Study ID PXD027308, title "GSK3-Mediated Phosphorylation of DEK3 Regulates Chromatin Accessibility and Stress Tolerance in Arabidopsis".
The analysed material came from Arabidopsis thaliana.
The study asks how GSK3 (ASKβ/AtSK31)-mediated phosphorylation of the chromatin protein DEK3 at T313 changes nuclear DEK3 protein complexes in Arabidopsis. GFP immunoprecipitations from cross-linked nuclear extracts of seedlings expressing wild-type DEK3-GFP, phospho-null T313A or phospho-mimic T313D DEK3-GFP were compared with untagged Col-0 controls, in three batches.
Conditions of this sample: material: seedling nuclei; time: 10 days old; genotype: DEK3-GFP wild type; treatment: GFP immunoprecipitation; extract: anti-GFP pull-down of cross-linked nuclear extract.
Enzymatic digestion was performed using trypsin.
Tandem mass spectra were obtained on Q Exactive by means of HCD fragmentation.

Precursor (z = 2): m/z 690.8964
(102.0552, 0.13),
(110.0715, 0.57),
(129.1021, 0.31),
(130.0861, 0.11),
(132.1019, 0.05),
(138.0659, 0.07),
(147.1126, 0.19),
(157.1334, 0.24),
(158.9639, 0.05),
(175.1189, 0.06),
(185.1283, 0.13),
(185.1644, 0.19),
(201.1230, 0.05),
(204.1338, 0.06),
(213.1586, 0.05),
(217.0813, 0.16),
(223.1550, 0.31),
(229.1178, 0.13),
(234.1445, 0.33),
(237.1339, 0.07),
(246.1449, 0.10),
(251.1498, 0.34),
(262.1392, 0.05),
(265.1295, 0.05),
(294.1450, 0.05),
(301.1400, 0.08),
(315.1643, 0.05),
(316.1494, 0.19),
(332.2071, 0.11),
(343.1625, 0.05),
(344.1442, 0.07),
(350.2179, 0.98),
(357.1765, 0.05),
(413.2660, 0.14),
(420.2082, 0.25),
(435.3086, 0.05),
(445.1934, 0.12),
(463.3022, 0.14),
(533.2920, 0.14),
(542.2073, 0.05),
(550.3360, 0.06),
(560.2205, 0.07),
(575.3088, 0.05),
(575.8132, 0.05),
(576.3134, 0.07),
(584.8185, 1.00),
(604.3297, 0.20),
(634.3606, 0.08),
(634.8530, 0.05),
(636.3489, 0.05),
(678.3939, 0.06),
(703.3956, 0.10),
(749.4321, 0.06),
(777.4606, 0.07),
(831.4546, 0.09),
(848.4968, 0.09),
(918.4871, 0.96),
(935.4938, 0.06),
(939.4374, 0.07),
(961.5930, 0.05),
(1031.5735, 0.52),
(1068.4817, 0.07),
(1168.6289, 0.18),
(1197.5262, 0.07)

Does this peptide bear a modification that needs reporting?
No modifications to list.

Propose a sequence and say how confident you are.
LVHISQVALGESK
How sure: confident
Other candidates: none

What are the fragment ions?
- 147.1126: y1
- 234.1445: y2
- 420.2082: y4
- 533.2920: y5
- 604.3297: y6
- 703.3956: y7
- 831.4546: y8
- 918.4871: y9
- 1031.5735: y10
- 1168.6289: y11
- 584.8185: y11(2+)
- 213.1586: b2
- 350.2179: b3
- 463.3022: b4
- 550.3360: b5
- 678.3939: b6
- 777.4606: b7
- 848.4968: b8
- 129.1021: y1-18
- 130.0861: y1-17
- 575.8132: y11-18(2+)
- 332.2071: b3-18
- 185.1644: a2
- 435.3086: a4
- 157.1334: int AL-28
- 185.1283: int AL
- 201.1230: int IS
- 217.0813: int ES
- 223.1550: int HI-28
- 237.1339: int VH
- 251.1498: int HI
- 315.1643: int SQV
- 102.0552: E immonium
- 110.0715: H immonium
- 576.3134: y11-18(2+) 13C

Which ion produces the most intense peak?
The ion observed at m/z 584.8185 is y11(2+). It represents the last 11 residues (HISQVALGESK), charge 2+.